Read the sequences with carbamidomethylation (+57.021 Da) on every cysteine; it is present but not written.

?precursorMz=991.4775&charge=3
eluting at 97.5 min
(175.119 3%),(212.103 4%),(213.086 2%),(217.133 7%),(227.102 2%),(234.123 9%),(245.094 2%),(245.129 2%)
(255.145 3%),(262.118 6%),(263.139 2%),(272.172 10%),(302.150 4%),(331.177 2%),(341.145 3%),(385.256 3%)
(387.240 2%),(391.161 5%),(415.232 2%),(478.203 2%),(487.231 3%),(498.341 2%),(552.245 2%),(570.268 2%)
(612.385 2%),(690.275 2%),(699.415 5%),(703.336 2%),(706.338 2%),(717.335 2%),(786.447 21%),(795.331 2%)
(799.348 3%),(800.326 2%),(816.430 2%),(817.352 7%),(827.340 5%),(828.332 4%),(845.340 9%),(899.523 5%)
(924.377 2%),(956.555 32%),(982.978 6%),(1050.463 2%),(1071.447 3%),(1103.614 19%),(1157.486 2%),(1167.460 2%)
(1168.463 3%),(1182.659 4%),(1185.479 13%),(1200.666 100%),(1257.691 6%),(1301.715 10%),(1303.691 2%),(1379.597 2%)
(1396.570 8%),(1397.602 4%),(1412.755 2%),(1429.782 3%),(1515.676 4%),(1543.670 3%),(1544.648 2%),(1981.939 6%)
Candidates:
  NFESETHPENPGGFQTPFGLSSNLLPR | very high
Mods: none
Elemental formula: C132H194N36O43
Mass error: +0.2 ppm
Share of listed intensity explained: 84%
Cleavages seen: 19 of 26
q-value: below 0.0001
Neutral mass: 2971.411 Da
Order not shown by the fragments: N1-F2, S4-H7, P8-E9, P11-G13
Interpreted peaks:
y1	175.119
int. NP	212.103
int. PF-CO	217.133
int. PE	227.102
a2	234.123
b2-NH3	245.094
int. PF	245.129
y2-NH3	255.145
b2	262.118
y2	272.172
int. PFG	302.150
int. PEN	341.145
y3	385.256
b3	391.161
int. PFGL	415.232
int. HPEN	478.203
int. PGGFQ	487.231
y4	498.341
int. PENPGG	552.245
y5	612.385
b6-H2O	690.275
y6	699.415
y7	786.447
a7	817.352
b7-H2O	827.340
b7	845.340
y8	899.523
b8-H2O	924.377
y9	956.555
b9	1071.447
y10	1103.614
a10	1157.486
b10-H2O	1167.460
b10-NH3	1168.463
y11-H2O	1182.659
b10	1185.479
y11	1200.666
y12	1301.715
b13	1396.570
y13-NH3	1412.755
y13	1429.782
b14	1543.670

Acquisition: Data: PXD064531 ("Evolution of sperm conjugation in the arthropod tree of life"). Recorded for this sample: organism: Cuerna striata; material: spermatostyles (pooled from several males); extract: SDS-PAGE gel slice, in-gel tryptic digest; fraction: gel slice 2. The proteins underwent trypsin digestion. Instrument of acquisition: Orbitrap Fusion Lumos.